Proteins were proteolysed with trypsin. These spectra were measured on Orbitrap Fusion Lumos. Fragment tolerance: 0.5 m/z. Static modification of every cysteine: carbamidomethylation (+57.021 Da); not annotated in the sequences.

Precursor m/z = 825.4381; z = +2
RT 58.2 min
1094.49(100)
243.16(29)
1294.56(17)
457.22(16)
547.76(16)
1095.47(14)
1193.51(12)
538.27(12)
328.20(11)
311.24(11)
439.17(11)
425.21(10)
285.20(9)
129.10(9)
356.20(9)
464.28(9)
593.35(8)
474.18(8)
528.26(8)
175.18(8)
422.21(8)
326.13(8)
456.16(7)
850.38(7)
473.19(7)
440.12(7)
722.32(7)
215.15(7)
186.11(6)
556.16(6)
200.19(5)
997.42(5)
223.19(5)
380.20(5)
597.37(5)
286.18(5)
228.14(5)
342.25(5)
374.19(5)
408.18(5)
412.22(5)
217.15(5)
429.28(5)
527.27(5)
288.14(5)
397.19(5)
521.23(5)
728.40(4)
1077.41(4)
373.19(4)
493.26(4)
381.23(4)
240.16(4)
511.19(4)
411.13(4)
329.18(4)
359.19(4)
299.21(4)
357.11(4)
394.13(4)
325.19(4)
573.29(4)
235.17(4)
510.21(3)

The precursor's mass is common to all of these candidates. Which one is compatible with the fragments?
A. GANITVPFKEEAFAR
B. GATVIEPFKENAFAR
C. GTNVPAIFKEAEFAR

Option A. Match counts for b and y ions: 16 for A, 5 for B and 7 for C.

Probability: 0.99
Labelled peaks:
mz,ion
129.10,b2
175.18,y1
215.15,a3
228.14,y2-H2O
243.16,b3
328.20,a4
356.20,b4
429.28,a5
439.17,b5-H2O
457.22,b5
464.28,y4
528.26,a6
538.27,b6-H2O
547.76,y9++
593.35,y5
597.37,y10++
722.32,y6
850.38,y7
997.42,y8
1094.49,y9
1095.47,y9 isotope
1193.51,y10
1294.56,y11